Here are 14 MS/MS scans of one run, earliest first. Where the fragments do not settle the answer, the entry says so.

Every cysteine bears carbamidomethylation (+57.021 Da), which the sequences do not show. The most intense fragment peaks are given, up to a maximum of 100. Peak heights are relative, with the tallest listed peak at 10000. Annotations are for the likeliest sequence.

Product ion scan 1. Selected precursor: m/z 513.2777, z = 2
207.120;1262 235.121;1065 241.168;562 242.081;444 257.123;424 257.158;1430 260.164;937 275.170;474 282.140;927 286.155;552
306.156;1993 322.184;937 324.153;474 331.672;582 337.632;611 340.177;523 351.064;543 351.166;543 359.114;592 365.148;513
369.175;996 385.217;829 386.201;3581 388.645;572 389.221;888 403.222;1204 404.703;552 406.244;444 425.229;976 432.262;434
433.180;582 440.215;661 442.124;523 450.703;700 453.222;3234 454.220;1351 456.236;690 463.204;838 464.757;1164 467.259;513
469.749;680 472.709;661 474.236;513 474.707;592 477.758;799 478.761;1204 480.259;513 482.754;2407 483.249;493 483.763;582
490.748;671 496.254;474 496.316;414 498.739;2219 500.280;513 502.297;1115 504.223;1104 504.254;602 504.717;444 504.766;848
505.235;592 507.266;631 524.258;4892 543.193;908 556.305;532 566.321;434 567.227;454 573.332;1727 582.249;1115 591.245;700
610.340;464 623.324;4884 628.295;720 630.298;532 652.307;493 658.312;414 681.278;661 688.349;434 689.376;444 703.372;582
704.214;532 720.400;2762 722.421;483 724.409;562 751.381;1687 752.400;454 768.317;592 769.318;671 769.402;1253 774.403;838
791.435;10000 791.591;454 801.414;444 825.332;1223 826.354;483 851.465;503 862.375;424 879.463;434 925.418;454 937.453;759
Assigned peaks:
* 207.120 = a2
* 235.121 = b2
* 257.123 = internal-QQ
* 257.158 = y2-18
* 275.170 = y2
* 306.156 = b3
* 385.217 = y3-18
* 386.201 = y3-17
* 403.222 = y3
* 425.229 = a4
* 453.222 = b4
* 456.236 = y8-17(2+)
* 464.757 = y8(2+)
* 502.297 = y4
* 504.766 = parent-17(2+)
* 524.258 = b5
* 556.305 = y5-17
* 573.332 = y5
* 623.324 = b6
* 703.372 = y6-17
* 720.400 = y6
* 751.381 = b7
* 774.403 = y7-17
* 791.435 = y7
Possible peptides: {"[Delta:H(2)C(2)]-AHAFAVQQK": "very likely"}

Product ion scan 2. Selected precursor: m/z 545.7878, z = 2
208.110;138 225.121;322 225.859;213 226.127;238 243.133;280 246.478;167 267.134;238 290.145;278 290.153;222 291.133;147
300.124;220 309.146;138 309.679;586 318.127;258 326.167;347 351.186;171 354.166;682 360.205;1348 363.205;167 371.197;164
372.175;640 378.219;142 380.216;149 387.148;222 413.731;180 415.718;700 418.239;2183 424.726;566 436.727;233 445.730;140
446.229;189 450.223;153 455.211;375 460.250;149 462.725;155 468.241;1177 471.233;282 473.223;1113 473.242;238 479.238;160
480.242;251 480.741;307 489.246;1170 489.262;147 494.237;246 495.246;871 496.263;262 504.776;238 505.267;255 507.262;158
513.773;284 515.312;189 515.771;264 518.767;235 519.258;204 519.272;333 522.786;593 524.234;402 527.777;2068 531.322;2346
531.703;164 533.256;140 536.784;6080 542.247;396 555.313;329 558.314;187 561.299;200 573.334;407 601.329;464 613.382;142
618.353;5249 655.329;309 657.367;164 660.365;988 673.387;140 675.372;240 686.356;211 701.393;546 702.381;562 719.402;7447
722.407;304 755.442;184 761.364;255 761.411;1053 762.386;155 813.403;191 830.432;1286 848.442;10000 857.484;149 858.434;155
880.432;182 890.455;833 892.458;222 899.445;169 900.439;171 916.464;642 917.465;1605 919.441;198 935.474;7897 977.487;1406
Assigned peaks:
* 225.121 = b2-18
* 243.133 = b2
* 290.145 = y2
* 309.679 = y5(2+)
* 318.127 = internal-SET
* 354.166 = b3-18
* 360.205 = y6(2+)
* 372.175 = b3
* 415.718 = y7-18(2+)
* 418.239 = y3
* 424.726 = y7(2+)
* 450.223 = b8-17(2+)
* 455.211 = b4-18
* 468.241 = y8(2+)
* 473.223 = b4
* 531.322 = y4
* 536.784 = parent-18(2+)
* 542.247 = b5-18
* 601.329 = y5-17
* 618.353 = y5
* 655.329 = b6-18
* 701.393 = y6-18
* 702.381 = y6-17
* 719.402 = y6
* 830.432 = y7-18
* 848.442 = y7
* 916.464 = b8
* 917.465 = y8-18
* 935.474 = y8
Possible peptides: {"[Acetyl]-LSETSIKDR": "very likely"}

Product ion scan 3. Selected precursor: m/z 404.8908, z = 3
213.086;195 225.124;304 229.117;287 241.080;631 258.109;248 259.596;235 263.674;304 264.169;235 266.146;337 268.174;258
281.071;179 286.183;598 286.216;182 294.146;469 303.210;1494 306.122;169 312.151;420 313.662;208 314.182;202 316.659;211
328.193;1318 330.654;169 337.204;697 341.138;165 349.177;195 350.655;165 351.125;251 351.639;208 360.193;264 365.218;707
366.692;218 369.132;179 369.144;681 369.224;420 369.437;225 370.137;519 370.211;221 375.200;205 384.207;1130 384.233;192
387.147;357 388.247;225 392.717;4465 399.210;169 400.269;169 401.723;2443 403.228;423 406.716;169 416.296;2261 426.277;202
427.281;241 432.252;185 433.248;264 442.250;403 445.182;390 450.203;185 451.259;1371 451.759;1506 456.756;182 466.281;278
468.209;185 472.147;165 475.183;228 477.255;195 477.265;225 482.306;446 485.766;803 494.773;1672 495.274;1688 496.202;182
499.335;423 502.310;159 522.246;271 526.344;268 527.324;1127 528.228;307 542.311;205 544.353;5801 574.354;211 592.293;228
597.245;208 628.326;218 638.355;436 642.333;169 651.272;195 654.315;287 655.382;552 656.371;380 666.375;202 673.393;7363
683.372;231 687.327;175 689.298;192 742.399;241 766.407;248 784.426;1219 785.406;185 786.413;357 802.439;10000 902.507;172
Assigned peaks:
* 225.124 = b2-18
* 229.117 = internal-VE
* 258.109 = internal-EQ
* 264.169 = y4-17(2+)
* 286.183 = y2-17
* 294.146 = b3-18
* 303.210 = y2
* 312.151 = b3
* 328.193 = y5-18(2+)
* 337.204 = y5(2+)
* 387.147 = internal-EEQ
* 392.717 = y6-18(2+)
* 399.210 = parent-17(3+)
* 401.723 = y6(2+)
* 416.296 = y3
* 442.250 = y7-18(2+)
* 451.259 = y7(2+)
* 451.759 = y7(2+) M+1
* 477.255 = y8-17(2+)
* 485.766 = y8(2+)
* 522.246 = b5-18
* 526.344 = y4-18
* 527.324 = y4-17
* 542.311 = y9(2+)
* 544.353 = y4
* 655.382 = y5-18
* 656.371 = y5-17
* 673.393 = y5
* 784.426 = y6-18
* 785.406 = y6-17
* 802.439 = y6
Possible peptides: {"ELS[Dehydrated]VEEQIKR": "likely", "E[Dehydrated]LSVEEQIKR": "long shot"}

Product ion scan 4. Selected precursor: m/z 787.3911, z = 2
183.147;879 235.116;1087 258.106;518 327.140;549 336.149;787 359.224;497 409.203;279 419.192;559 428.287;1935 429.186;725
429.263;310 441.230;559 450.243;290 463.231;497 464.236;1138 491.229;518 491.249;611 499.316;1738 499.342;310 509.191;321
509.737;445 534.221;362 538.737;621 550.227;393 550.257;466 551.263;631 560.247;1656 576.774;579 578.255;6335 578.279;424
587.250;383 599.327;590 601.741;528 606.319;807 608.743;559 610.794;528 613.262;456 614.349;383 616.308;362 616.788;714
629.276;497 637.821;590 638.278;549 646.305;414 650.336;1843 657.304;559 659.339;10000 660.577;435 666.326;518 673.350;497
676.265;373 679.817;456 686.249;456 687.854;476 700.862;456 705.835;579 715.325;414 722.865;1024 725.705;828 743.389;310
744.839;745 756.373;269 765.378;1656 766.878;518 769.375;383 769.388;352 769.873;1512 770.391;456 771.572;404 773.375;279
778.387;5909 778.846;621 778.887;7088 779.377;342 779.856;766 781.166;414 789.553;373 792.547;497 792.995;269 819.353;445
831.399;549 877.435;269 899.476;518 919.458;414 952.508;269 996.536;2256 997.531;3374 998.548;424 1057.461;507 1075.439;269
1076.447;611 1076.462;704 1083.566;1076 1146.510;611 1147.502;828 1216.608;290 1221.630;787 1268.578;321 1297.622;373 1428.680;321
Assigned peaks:
* 336.149 = b3-18
* 428.287 = y4
* 450.243 = y9(2+)
* 463.231 = a4
* 491.229 = b4
* 499.316 = y5
* 550.257 = a5
* 560.247 = b5-18
* 578.255 = b5
* 614.349 = y6
* 650.336 = y13-18(2+)
* 657.304 = b6-18
* 659.339 = y13(2+)
* 700.862 = y14-18(2+)
* 743.389 = y7
* 778.387 = parent-18(2+)
* 778.887 = parent-17(2+)
* 831.399 = b8
* 899.476 = y9
* 996.536 = y10
* 1057.461 = b10-18
* 1083.566 = y11
* 1146.510 = b11
Possible peptides: {"[Delta:H(2)C(2)]-ETPHSPGVEDAPIAK": "likely"}

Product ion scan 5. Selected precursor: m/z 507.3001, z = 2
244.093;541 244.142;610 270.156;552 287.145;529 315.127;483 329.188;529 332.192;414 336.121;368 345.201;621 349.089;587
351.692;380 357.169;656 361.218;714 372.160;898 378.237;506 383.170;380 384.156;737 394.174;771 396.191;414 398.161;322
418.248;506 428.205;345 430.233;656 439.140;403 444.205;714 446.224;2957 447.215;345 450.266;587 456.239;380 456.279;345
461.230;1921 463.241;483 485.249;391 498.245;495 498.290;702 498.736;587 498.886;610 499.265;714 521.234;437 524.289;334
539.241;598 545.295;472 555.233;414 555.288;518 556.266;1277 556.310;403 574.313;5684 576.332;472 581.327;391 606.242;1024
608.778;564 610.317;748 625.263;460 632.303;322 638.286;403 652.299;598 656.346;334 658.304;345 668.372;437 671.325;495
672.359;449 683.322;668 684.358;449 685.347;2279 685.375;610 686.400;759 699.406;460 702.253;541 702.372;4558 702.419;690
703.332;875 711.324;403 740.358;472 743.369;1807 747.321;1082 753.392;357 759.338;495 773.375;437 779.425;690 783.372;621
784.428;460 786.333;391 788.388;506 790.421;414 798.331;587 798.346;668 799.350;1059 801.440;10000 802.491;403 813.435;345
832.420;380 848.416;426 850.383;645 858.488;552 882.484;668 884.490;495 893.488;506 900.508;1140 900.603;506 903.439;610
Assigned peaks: no ion series assigned
Possible peptides: not identified

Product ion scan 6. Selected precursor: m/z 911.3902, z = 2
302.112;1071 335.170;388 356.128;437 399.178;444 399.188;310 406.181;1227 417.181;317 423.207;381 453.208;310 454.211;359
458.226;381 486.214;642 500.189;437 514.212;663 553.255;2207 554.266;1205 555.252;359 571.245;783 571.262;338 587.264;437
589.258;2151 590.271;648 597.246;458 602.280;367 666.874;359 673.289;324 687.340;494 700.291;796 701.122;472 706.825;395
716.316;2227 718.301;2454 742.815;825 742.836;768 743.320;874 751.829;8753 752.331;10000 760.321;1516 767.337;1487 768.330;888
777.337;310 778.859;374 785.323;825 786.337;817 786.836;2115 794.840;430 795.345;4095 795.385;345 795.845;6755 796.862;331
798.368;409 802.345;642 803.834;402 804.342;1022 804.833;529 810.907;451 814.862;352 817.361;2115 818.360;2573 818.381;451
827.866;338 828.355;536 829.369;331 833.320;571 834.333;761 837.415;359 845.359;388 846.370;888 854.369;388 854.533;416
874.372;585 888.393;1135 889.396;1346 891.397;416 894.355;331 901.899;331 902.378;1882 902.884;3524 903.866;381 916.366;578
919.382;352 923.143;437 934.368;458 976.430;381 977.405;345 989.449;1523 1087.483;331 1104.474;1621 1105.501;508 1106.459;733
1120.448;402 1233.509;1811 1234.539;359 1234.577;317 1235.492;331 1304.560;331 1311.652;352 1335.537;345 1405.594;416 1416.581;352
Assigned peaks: no ion series assigned
Possible peptides: unknown

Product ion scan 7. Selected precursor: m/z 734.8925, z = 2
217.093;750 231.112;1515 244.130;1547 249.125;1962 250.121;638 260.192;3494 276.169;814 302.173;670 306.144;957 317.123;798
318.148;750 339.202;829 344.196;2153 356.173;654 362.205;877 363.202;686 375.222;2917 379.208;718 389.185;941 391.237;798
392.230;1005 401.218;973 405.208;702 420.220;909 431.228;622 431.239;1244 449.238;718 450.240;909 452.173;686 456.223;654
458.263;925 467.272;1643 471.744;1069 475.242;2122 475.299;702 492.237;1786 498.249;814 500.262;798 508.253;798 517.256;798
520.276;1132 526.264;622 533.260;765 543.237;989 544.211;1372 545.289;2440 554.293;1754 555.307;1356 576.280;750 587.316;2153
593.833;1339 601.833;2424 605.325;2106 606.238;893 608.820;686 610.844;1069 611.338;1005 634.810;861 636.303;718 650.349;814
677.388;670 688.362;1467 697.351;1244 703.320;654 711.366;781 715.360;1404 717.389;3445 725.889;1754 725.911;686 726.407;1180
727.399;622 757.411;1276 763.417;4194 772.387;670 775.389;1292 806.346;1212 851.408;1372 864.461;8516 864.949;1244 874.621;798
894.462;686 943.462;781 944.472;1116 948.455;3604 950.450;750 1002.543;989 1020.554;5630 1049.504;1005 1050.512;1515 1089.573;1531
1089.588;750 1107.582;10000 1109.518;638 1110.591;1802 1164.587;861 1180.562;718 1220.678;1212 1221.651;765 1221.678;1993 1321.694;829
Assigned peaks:
* 231.112 = b2-18
* 244.130 = internal-SK[Formyl]
* 249.125 = b2
* 302.173 = internal-TIS
* 344.196 = b3-18
* 362.205 = b3
* 375.222 = y3
* 431.228 = b4-18
* 449.238 = b4
* 458.263 = internal-TISK[Formyl]
* 498.249 = b9(2+)
* 545.289 = y10-18(2+)
* 554.293 = y10(2+)
* 587.316 = b5-18
* 601.833 = y11-18(2+)
* 605.325 = b5
* 610.844 = y11(2+)
* 688.362 = b6-18
* 725.889 = parent-18(2+)
* 763.417 = y7
* 775.389 = b7-18
* 864.461 = y8
* 894.462 = b8
* 1002.543 = y9-18
* 1020.554 = y9
* 1089.573 = y10-18
* 1107.582 = y10
* 1220.678 = y11
Possible peptides: {"FTISK[Formyl]TSTTVDLK": "very likely"}

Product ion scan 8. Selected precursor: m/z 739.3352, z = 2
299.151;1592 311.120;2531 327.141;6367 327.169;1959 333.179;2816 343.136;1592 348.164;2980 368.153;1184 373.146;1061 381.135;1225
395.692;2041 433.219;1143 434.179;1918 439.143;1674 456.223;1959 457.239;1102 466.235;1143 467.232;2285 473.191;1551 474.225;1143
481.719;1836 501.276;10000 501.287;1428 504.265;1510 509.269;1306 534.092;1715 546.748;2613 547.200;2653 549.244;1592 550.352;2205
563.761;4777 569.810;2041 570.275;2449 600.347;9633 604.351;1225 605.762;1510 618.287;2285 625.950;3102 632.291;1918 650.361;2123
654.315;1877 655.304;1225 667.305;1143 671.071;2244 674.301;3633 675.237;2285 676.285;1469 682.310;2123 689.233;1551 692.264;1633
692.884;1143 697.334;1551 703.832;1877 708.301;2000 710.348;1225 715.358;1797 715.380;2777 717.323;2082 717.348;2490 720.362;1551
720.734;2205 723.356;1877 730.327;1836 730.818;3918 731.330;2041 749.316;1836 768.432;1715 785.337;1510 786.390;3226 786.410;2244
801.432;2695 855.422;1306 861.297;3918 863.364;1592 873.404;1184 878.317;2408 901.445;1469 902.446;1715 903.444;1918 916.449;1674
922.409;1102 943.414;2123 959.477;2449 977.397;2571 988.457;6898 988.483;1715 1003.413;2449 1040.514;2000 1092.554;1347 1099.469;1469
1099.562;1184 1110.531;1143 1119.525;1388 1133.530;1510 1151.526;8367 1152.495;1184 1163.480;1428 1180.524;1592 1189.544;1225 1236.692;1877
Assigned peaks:
* 299.151 = a2
* 327.141 = b2
* 473.191 = b3-17
* 501.276 = y5
* 600.347 = y6
* 675.237 = b5-17
* 692.264 = b5
* 715.380 = y7
* 730.327 = parent-18(2+)
* 730.818 = parent-17(2+)
* 786.410 = y8
* 861.297 = b7-17
* 878.317 = b7
* 901.445 = y9
* 977.397 = b8
* 988.457 = y10
* 1133.530 = y11-18
* 1151.526 = y11
Possible peptides: {"[Delta:H(2)C(2)]-NWYSDADVPASAR": "likely"}

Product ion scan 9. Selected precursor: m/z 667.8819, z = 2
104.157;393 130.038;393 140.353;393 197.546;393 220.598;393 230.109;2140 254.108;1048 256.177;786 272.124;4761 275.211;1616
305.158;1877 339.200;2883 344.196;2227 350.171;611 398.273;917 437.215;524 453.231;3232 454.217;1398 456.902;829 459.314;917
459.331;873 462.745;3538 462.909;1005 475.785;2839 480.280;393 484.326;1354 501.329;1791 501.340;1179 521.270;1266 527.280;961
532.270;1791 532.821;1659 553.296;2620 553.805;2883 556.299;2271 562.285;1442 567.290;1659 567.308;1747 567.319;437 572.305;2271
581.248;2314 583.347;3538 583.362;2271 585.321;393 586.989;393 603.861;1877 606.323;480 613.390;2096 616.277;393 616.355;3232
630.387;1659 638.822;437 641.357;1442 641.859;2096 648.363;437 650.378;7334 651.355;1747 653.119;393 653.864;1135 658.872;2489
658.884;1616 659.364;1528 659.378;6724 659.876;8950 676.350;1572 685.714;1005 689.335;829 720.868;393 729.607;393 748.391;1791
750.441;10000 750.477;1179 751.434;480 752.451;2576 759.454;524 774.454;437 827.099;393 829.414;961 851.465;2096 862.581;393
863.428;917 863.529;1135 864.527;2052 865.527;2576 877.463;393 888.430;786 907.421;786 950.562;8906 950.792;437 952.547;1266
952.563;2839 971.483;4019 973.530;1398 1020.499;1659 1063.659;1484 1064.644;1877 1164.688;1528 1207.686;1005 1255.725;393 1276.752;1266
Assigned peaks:
* 254.108 = b2-18
* 272.124 = b2
* 275.211 = y2
* 459.331 = y4
* 475.785 = y8(2+)
* 567.308 = b5-18
* 585.321 = b5
* 658.884 = parent-18(2+)
* 659.378 = parent-17(2+)
* 659.876 = parent-17(2+) M+1
* 748.391 = b6
* 750.441 = y6
* 863.529 = y7
* 950.562 = y8
* 1063.659 = y9
* 1164.688 = y10
Possible peptides: {"[Acetyl]-QTLSIYQALKK": "very likely"}

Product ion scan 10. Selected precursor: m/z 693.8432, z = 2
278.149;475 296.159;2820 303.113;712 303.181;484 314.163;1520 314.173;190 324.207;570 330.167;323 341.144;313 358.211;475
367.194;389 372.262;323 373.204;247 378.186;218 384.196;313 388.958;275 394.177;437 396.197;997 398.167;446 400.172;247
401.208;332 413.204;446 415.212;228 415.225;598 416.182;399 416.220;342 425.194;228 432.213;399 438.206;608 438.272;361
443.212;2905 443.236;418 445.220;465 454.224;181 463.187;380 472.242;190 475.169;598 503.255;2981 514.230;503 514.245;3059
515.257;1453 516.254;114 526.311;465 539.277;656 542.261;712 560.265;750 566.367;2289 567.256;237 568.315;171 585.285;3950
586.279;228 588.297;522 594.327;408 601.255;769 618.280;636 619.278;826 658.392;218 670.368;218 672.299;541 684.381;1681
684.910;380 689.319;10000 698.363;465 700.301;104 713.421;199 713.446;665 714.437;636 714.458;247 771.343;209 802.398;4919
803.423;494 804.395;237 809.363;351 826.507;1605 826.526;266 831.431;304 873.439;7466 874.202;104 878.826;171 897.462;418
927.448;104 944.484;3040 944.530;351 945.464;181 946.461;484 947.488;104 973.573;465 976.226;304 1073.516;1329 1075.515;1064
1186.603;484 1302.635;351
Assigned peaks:
* 296.159 = b3-18
* 314.173 = b3
* 330.167 = internal-SLE
* 432.213 = y3
* 443.212 = b4
* 503.255 = y4
* 514.245 = b5
* 585.285 = b6
* 601.255 = y5-17
* 618.280 = y5
* 672.299 = y6-17
* 689.319 = y6
* 698.363 = b7
* 802.398 = y7
* 873.439 = y8
* 927.448 = y9-17
* 944.484 = y9
* 1073.516 = y10
* 1186.603 = y11
Possible peptides: {"[Acetyl]-ASLEAAIADAEQR": "very likely"}

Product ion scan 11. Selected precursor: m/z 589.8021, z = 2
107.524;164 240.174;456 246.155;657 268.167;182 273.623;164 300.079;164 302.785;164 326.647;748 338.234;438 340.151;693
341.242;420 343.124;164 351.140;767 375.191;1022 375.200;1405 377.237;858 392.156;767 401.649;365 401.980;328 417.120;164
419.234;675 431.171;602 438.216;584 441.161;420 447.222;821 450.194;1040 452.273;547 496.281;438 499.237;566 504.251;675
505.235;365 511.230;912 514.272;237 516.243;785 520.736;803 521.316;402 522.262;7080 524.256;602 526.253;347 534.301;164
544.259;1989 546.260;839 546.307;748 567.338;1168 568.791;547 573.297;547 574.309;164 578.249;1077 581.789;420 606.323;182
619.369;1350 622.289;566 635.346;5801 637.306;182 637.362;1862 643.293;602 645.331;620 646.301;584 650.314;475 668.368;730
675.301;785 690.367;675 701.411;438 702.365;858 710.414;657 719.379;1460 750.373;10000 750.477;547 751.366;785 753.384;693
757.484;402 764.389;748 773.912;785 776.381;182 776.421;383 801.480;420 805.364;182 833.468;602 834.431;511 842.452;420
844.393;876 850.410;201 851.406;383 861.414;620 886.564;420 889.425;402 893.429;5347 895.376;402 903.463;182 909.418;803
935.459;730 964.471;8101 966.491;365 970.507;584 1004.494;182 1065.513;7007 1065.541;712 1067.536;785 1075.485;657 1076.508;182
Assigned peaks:
* 246.155 = y2
* 268.167 = b3-18
* 375.200 = y3
* 438.216 = y7-18(2+)
* 447.222 = y7(2+)
* 504.251 = y4-18
* 505.235 = y4-17
* 522.262 = y4
* 524.256 = y9-18(2+)
* 526.253 = b5-18
* 544.259 = b5
* 635.346 = y5
* 750.373 = y6
* 893.429 = y7
* 964.471 = y8
* 1004.494 = b9
* 1065.513 = y9
Possible peptides: {"LTAE[Methyl]DLFEAR": "very likely", "LTAED[Methyl]LFEAR": "long shot"}

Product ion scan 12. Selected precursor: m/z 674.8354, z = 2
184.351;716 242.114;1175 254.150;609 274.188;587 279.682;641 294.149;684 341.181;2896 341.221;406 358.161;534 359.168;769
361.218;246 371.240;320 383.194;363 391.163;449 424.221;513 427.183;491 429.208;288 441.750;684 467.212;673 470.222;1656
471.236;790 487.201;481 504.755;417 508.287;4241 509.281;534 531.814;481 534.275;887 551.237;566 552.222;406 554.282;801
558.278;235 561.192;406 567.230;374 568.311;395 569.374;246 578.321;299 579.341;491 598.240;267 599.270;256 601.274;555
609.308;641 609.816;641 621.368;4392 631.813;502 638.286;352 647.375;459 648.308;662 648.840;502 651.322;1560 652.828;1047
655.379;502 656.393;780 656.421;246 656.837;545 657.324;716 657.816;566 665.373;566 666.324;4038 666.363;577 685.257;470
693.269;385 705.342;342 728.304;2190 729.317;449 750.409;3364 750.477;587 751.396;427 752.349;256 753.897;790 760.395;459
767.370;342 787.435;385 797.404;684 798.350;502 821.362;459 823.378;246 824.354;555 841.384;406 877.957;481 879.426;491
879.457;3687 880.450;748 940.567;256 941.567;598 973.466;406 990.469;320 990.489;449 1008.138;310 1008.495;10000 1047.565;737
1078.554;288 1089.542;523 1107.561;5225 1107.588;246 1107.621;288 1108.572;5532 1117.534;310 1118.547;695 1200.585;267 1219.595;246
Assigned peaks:
* 242.114 = b2
* 274.188 = y2
* 341.181 = b3
* 358.161 = internal-VEE
* 361.218 = y3
* 470.222 = b4
* 487.201 = internal-VEEE
* 504.755 = y8(2+)
* 508.287 = y4
* 554.282 = y9(2+)
* 599.270 = b5
* 609.308 = y10-18(2+)
* 621.368 = y5
* 666.324 = parent-17(2+)
* 728.304 = b6
* 750.409 = y6
* 823.378 = b7-18
* 824.354 = b7-17
* 841.384 = b7
* 879.457 = y7
* 990.489 = y8-18
* 1008.495 = y8
* 1089.542 = y9-18
* 1107.561 = y9
* 1108.572 = y9 M+1
Possible peptides: {"[Delta:H(2)C(2)]-SQVEEELFSVR": "likely"}

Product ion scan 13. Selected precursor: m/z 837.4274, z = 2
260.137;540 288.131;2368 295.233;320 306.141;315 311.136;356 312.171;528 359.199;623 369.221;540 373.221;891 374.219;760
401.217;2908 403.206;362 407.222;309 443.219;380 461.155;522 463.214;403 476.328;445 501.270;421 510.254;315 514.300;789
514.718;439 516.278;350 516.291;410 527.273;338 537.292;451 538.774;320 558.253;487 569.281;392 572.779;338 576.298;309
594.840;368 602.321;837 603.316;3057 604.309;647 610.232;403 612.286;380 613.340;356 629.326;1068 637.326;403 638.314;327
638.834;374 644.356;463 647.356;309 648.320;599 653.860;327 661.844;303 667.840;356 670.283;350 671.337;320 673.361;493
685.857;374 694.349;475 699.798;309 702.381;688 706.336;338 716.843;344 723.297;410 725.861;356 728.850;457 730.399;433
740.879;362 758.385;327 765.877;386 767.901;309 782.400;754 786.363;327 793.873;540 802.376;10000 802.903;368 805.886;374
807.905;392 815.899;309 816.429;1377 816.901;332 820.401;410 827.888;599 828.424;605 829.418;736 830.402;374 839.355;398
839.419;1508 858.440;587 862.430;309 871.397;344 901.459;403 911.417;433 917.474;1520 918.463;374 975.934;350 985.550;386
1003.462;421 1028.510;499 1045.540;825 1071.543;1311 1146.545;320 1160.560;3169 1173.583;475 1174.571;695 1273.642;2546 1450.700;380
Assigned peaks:
* 260.137 = a2
* 288.131 = b2
* 373.221 = a3
* 401.217 = b3
* 443.219 = internal-QTNV
* 514.300 = b4
* 516.291 = y5
* 603.316 = y6
* 629.326 = b5
* 637.326 = y12(2+)
* 702.381 = y7
* 816.429 = y8
* 828.424 = parent-18(2+)
* 858.440 = b7
* 917.474 = y9
* 1028.510 = y10-17
* 1045.540 = y10
* 1071.543 = b9
* 1160.560 = y11
* 1273.642 = y12
Possible peptides: {"[Delta:H(2)C(2)]-NFILDQTNVSAAAQR": "very likely"}

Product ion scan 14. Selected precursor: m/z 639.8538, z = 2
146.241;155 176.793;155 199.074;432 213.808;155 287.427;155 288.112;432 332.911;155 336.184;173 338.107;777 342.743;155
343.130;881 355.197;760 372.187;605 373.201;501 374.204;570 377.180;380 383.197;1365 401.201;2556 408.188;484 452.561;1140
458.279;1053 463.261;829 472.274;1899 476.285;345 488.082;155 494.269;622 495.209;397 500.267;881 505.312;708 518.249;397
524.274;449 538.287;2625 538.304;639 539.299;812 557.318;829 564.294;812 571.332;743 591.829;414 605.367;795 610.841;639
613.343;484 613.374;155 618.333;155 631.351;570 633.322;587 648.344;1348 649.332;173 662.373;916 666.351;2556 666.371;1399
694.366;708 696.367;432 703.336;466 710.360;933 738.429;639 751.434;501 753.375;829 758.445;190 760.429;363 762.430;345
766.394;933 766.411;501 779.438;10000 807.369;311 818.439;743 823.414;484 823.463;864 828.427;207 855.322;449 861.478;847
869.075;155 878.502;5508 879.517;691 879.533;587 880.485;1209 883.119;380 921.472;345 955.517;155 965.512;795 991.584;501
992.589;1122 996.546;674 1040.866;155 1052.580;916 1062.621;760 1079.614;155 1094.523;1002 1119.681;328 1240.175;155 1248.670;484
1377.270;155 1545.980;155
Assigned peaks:
* 401.201 = b4
* 472.274 = a5
* 500.267 = b5
* 648.344 = y5-18
* 666.351 = y5
* 779.438 = y6
* 861.478 = y7-17
* 878.502 = y7
* 991.584 = y8
* 1062.621 = y9
Possible peptides: {"[Acetyl]-SSALVIQSYIR": "very likely"}

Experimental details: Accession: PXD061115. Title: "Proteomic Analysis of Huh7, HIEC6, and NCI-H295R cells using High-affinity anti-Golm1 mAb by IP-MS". The sample is from Homo sapiens. Proteins were subjected to digestion with trypsin. Instrument: Bruker Daltonics timsTOF series.